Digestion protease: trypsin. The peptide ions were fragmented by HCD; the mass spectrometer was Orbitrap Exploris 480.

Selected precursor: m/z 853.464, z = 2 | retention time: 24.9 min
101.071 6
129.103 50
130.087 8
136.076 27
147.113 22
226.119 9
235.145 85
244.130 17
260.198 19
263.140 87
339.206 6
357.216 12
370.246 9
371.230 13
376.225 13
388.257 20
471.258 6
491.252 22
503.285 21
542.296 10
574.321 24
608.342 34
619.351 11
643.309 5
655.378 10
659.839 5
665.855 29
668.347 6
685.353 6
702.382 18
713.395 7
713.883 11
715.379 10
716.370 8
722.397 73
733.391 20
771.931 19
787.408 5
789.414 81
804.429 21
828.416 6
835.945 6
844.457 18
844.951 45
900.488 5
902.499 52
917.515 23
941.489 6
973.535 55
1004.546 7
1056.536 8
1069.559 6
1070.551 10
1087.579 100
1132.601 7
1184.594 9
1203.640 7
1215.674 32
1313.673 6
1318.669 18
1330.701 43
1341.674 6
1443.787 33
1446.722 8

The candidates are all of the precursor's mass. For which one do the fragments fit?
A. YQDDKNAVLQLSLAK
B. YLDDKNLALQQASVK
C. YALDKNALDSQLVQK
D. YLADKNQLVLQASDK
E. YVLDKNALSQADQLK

E; YVLDKNALSQADQLK. Ion matches (b and y): 2 for A, 3 for B, 3 for C, 3 for D and 30 for E.

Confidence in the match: near certain, 99%
Peak labels:
| m/z | ion |
|---|---|
| 101.07 | Q immonium |
| 129.10 | y1-H2O |
| 130.09 | y1-NH3 |
| 136.08 | Y immonium |
| 147.11 | y1 |
| 235.15 | a2 |
| 244.13 | int DK |
| 260.20 | y2 |
| 263.14 | b2 |
| 357.22 | int LDK |
| 370.25 | y3-H2O |
| 371.23 | y3-NH3 |
| 376.23 | b3 |
| 388.26 | y3 |
| 471.26 | int LDKN |
| 491.25 | b4 |
| 503.29 | y4 |
| 574.32 | y5 |
| 608.34 | y11++ |
| 619.35 | b5 |
| 659.84 | b12++ |
| 665.86 | y12++ |
| 685.35 | y6-NH3 |
| 702.38 | y6 |
| 713.40 | y13-H2O++ |
| 713.88 | y13-NH3++ |
| 715.38 | b6-H2O |
| 716.37 | b6-NH3 |
| 722.40 | y13++ |
| 733.39 | b6 |
| 771.93 | y14++ |
| 787.41 | b7-NH3 |
| 789.41 | y7 |
| 804.43 | b7 |
| 844.46 | p-H2O++ |
| 844.95 | p-NH3++ |
| 900.49 | b8-NH3 |
| 902.50 | y8 |
| 917.52 | b8 |
| 973.54 | y9 |
| 1004.55 | b9 |
| 1069.56 | y10-H2O |
| 1070.55 | y10-NH3 |
| 1087.58 | y10 |
| 1132.60 | b10 |
| 1203.64 | b11 |
| 1215.67 | y11 |
| 1313.67 | y12-NH3 |
| 1318.67 | b12 |
| 1330.70 | y12 |
| 1443.79 | y13 |
| 1446.72 | b13 |